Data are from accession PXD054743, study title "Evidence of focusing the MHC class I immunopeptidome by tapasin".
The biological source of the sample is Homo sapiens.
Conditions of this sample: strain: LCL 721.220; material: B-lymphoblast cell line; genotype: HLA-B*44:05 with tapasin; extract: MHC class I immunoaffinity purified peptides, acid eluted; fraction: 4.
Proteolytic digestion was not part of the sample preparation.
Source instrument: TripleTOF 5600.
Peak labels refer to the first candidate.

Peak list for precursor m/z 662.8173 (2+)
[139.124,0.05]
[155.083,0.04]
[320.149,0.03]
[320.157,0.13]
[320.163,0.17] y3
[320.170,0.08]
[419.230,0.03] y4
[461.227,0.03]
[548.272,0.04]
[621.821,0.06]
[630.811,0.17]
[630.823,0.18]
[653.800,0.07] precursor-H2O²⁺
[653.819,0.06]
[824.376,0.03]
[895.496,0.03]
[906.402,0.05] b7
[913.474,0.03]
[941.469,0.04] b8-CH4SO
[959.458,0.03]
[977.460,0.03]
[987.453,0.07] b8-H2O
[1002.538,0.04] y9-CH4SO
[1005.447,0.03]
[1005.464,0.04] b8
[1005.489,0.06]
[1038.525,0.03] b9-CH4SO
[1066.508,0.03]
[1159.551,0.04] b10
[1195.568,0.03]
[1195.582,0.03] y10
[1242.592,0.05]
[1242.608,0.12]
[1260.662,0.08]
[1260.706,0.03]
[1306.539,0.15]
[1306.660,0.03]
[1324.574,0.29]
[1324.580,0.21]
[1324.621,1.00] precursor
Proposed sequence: EEM(ox)TKRDVPGF
How sure: highly likely, 90%
PTMs: oxidation on M3
Molecular formula: C56H89N15O20S
Calculated mass: 1323.6129 Da
Bonds covered: 4 of 10
Stretches of unproven order: E2-D7, P9-G10